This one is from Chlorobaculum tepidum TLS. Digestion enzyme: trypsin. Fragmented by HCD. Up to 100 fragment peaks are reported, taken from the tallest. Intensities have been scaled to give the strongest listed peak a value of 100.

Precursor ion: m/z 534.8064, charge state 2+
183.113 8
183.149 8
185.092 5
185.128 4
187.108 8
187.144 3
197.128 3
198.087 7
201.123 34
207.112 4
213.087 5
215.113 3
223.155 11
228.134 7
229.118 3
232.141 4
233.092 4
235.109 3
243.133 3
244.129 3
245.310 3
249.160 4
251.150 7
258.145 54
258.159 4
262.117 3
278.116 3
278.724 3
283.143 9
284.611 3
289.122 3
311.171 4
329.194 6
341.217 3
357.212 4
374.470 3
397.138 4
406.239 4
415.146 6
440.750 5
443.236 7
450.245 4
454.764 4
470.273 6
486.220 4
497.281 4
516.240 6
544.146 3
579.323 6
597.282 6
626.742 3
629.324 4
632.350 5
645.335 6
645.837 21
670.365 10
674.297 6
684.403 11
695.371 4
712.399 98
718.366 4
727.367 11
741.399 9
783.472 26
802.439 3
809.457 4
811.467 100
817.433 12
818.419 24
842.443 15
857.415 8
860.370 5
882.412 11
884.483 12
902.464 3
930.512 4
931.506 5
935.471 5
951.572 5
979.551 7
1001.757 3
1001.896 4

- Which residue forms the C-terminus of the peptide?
  Alanine, i.e. A.

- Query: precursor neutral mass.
  1067.598 Da, calculated as (m/z − 1.00728) × 2.

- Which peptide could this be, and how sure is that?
  AIERIEVPAA
Probability: 0.99

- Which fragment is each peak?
  258.145 -> y3, 357.212 -> y4, 884.483 -> y8, 185.128 -> b2, 470.273 -> b4, 712.399 -> b6, 811.467 -> b7, 406.239 -> b7^2, 454.764 -> b8^2, 979.551 -> b9, 695.371 -> b6-17, 684.403 -> a6, 783.472 -> a7